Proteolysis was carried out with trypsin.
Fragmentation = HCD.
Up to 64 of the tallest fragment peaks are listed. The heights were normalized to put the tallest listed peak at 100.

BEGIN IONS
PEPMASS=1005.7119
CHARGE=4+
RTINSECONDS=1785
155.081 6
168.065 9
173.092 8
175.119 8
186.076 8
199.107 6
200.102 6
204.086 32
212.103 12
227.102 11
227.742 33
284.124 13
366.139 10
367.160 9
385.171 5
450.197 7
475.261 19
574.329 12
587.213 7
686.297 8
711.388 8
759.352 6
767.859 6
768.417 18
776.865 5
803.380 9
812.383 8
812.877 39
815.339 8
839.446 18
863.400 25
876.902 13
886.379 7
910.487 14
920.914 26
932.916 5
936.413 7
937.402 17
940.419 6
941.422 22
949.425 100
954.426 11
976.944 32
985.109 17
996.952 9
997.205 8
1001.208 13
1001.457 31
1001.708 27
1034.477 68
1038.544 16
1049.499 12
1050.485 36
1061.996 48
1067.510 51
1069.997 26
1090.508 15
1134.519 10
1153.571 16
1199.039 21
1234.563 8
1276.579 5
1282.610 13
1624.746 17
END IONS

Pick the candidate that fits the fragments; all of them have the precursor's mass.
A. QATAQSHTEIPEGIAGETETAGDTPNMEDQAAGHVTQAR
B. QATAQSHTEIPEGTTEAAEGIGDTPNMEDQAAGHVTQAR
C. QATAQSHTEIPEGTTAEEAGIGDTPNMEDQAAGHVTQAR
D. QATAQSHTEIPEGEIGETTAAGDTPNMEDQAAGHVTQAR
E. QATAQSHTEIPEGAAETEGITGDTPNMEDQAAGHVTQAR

Option C.

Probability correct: 99%
Annotation:
* 155.081 = int(AT-H2O)
* 173.092 = int(AT)
* 175.119 = y1
* 199.107 = int(TP)
* 200.102 = b2
* 212.103 = int(PN)
* 227.102 = int(PE)
* 284.124 = b3-NH3
* 385.171 = int(PEGT)
* 475.261 = y4
* 574.329 = y5
* 587.213 = int(PNMED)
* 711.388 = y6
* 767.859 = b15-H2O²⁺
* 768.417 = y7
* 776.865 = b15²⁺
* 803.380 = b16-H2O²⁺
* 812.383 = b16²⁺
* 812.877 = y15²⁺
* 839.446 = y8
* 863.400 = y16²⁺
* 876.902 = b17²⁺
* 910.487 = y9
* 920.914 = y17²⁺
* 932.916 = b18-NH3²⁺
* 936.413 = b9-H2O
* 937.402 = b9-NH3
* 940.419 = y18-H2O²⁺
* 941.422 = b18²⁺
* 949.425 = y18²⁺
* 954.426 = b9
* 976.944 = b19²⁺
* 985.109 = y29³⁺
* 1001.208 = prec-H2O⁴⁺
* 1001.457 = prec-NH3⁴⁺
* 1001.708 = prec-NH3⁴⁺+i
* 1034.477 = y20²⁺
* 1038.544 = y10
* 1049.499 = b10-H2O
* 1050.485 = b10-NH3
* 1061.996 = b21²⁺
* 1067.510 = b10
* 1069.997 = y21²⁺
* 1090.508 = b22²⁺
* 1134.519 = y22²⁺
* 1153.571 = y11
* 1199.039 = y23²⁺
* 1234.563 = y24²⁺
* 1276.579 = b12-NH3
* 1282.610 = y12
* 1624.746 = y15